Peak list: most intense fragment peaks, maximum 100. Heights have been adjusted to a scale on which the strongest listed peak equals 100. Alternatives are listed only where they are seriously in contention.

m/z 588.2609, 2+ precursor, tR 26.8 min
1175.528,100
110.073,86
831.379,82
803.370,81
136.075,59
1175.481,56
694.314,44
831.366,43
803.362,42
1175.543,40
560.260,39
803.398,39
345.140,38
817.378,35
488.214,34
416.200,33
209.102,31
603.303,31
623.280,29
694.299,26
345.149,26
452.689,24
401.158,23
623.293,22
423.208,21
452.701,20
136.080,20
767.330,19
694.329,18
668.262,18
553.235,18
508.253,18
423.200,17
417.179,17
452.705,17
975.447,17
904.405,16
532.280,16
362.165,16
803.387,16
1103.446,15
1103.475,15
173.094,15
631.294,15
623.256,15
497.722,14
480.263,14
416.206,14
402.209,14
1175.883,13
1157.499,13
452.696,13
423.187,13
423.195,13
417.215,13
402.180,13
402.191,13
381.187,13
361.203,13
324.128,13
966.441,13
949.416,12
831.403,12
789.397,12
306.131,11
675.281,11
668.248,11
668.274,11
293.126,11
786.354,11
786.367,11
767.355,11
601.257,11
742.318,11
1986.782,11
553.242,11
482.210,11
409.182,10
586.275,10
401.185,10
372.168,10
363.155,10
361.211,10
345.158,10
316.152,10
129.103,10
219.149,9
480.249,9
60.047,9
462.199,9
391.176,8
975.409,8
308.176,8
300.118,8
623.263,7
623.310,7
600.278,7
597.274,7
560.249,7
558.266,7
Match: AEAHVDAHYY
Assignment confidence: 99%
Modified residues: none; Chemical formula: C53H70N14O17; Calculated monoisotopic mass: 1174.5043 Da; Mass error: +2.5 ppm; Backbone bonds with an ion: 8 of 9; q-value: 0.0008; From protein: Adenosine kinase (ADK, P55263); Protein positions: 121-130; Observed mass: 1174.507 Da; Residues whose order the peaks leave open: A1-E2
Fragment assignments:
110.073 → imm H
136.075 → imm Y
173.094 → a2
324.128 → int DAH
345.140 → y2
372.168 → int AHY
381.187 → a4
391.176 → b4-H2O
409.182 → b4
423.200 → int AHVD
452.701 → y7++
482.210 → y3
488.214 → y8++
497.722 → b9++
508.253 → b5
553.242 → y4
623.280 → b6
668.262 → y5
694.314 → b7
767.330 → y6
831.379 → b8
904.405 → y7
975.447 → y8

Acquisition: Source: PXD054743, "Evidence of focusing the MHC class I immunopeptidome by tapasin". Sample species: Homo sapiens. Non-denaturing cell lysis, MHC class I immunoaffinity purification with pan-HLA class I antibody W6/32, acid elution of peptides, fractionation into 9 peptide pools per line; DDA on a SCIEX TripleTOF 5600+. Recorded for this sample: strain: LCL 721.220; material: B-lymphoblast cell line; genotype: HLA-B*44:02 with tapasin; extract: MHC class I immunoaffinity purified peptides, acid eluted; fraction: 8. No protease digestion was performed before the peptides were measured. The mass spectrometer used for acquisition was TripleTOF 5600.